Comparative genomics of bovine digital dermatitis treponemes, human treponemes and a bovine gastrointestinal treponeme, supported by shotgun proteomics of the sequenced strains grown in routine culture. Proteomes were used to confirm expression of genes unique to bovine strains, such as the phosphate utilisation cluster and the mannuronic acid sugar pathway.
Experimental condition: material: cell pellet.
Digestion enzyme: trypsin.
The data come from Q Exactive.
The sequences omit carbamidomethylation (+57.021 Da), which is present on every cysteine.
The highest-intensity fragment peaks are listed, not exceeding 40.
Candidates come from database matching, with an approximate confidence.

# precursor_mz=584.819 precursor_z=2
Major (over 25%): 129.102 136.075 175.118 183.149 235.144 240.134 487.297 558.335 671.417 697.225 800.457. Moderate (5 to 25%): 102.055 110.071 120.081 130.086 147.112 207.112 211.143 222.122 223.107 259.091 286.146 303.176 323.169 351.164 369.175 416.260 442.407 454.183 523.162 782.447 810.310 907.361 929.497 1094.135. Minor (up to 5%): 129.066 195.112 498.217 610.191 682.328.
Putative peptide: (pyro)-QKEELAALQR (confident)
PTMs: cyclisation to pyroglutamate on the N-terminus; Calculated monoisotopic mass: 1167.6248 Da; Matched intensity: 45%; From protein: Oligopeptide transport system permease protein OppC (HMPREF9195_01268, A0AA87NR58); Order not fixed by the main ion series: Q1-K2
Peak assignments: 558.335 -> y5; 671.417 -> y6; 175.118 -> y1; 800.457 -> y7; 240.134 -> b2; 487.297 -> y4; 929.497 -> y8; 222.122 -> b2-H2O; 351.164 -> b3-H2O; 369.175 -> b3; 303.176 -> y2; 416.260 -> y3; 259.091 -> EE internal; 782.447 -> y7-H2O; 286.146 -> y2-NH3; 102.055 -> Imm-E; 223.107 -> b2-NH3; 498.217 -> b4